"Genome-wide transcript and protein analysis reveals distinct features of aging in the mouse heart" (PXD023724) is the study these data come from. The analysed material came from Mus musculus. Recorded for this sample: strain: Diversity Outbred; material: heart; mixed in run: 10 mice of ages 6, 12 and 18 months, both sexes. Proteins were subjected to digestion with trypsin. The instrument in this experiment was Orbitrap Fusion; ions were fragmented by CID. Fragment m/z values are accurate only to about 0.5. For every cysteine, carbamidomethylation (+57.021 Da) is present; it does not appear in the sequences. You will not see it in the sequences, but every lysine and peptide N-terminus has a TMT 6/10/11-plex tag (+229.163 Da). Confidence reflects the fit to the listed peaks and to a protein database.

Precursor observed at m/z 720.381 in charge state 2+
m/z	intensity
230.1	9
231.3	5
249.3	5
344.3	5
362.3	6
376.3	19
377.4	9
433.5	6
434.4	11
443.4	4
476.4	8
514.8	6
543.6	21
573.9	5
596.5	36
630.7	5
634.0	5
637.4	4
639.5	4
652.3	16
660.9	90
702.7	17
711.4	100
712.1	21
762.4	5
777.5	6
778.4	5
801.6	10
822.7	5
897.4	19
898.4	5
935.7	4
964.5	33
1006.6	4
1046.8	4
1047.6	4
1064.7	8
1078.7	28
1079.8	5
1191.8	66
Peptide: LSISGNYNLET 0.99
PTMs: only the fixed ones
Molecular formula: C60[13C]4H103N14[15N]O22
Matched intensity: 50%
Backbone bonds with an ion: 5 of 10
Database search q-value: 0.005
Taxon: Mus musculus
Marked peaks: 249.3 [y2] | 344.3 [y3-H2O] | 362.3 [y3] | 476.4 [y4] | 543.6 [b3] | 639.5 [y5] | 711.4 [p-H2O(2+)] | 801.6 [b6] | 897.4 [y8] | 898.4 [y8+i] | 964.5 [b7] | 1078.7 [b8] | 1079.8 [b8+i] | 1191.8 [b9]